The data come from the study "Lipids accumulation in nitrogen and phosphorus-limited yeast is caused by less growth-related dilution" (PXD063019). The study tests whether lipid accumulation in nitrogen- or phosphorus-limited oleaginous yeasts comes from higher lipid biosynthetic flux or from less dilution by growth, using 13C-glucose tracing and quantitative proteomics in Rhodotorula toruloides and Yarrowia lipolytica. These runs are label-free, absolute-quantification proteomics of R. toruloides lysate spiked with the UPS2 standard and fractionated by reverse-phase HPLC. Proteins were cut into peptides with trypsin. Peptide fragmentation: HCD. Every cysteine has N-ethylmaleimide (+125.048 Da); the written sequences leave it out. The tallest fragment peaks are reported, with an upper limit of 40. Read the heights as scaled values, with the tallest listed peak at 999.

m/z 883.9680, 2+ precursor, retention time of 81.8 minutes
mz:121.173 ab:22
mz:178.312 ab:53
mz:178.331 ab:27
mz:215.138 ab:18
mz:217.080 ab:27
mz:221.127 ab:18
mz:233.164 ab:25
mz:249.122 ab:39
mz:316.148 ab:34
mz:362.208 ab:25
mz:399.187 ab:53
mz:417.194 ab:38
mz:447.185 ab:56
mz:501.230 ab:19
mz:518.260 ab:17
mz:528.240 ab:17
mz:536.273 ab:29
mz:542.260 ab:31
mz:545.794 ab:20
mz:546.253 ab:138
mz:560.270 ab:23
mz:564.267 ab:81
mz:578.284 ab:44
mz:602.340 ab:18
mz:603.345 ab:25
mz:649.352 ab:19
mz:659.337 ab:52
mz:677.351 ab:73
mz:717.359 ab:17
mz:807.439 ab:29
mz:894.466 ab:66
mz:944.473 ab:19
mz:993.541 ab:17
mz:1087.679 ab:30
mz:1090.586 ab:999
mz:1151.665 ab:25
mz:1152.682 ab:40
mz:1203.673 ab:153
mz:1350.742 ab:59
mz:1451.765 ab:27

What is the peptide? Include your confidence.
* TDVTFIPVSGFTGANIK	secure, 99%

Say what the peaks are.
y6 = 603.345, y8 = 807.439, y9 = 894.466, y10 = 993.541, y11 = 1090.586, y11^2 = 545.794, y12 = 1203.673, y12^2 = 602.340, y13 = 1350.742, y14 = 1451.765, b2 = 217.080, b3 = 316.148, b4 = 417.194, b5 = 564.267, b6 = 677.351, b4-18 = 399.187, b5-18 = 546.253, b6-18 = 659.337, a5 = 536.273, a6 = 649.352, int TF-28 = 221.127, int TF = 249.122, int TFI = 362.208

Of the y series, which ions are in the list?
y6, y8, y9, y10, y11, y12, y13 and y14.

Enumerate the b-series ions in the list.
b2, b3, b4, b5 and b6.

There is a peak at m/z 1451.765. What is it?
m/z 1451.765 is identified as y14, representing the last 14 residues (TFIPVSGFTGANIK), charge 1+.

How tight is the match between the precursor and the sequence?
theoretical_mz=883.9698; error=-2.0 ppm.